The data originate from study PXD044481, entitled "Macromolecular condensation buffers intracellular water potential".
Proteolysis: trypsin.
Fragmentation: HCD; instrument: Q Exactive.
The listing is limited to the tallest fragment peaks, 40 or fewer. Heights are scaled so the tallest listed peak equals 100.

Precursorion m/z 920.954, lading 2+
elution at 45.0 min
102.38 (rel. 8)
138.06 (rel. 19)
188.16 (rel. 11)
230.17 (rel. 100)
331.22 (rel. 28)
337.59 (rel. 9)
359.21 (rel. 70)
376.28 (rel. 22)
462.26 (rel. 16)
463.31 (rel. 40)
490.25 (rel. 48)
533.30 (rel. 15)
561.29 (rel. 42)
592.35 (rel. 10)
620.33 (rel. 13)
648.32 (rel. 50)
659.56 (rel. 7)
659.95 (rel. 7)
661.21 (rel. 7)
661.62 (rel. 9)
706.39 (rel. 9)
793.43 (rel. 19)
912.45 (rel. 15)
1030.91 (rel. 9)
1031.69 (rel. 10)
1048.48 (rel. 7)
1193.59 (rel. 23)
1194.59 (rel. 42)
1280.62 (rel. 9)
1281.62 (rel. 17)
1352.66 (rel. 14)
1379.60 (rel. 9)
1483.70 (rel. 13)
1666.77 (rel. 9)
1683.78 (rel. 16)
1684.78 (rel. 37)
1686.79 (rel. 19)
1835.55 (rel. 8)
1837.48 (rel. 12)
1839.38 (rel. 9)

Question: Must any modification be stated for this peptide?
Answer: Yes, it bears a TMT 6/10/11-plex tag on the N-terminus and a TMT 6/10/11-plex tag on K13.

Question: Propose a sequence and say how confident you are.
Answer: {"[TMT6plex]-EMASPSSESNESK[TMT6plex]": 0.99}

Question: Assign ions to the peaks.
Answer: 376.28: y1+ +K[TMT6plex], 463.31: y2+ +S, 592.35: y3+ +E, 706.39: y4+ +N, 793.43: y5+ +S, 1193.59: y9+, 1280.62: y10+ +S, 359.21: b1+ +[TMT6plex]-E, 490.25: b2+ +M, 561.29: b3+ +A, 648.32: b4+ +S, 1048.48: b8+, 331.22: a1+, 462.26: a2+, 533.30: a3+, 620.33: a4+, 230.17: cleaved tag

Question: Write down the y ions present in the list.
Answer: y1, y2, y3, y4, y5, y9 and y10.

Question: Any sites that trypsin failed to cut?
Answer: None.

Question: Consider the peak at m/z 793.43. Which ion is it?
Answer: For m/z 793.43, the assignment is y5+: the last 5 residues (SNESK), charge 1+.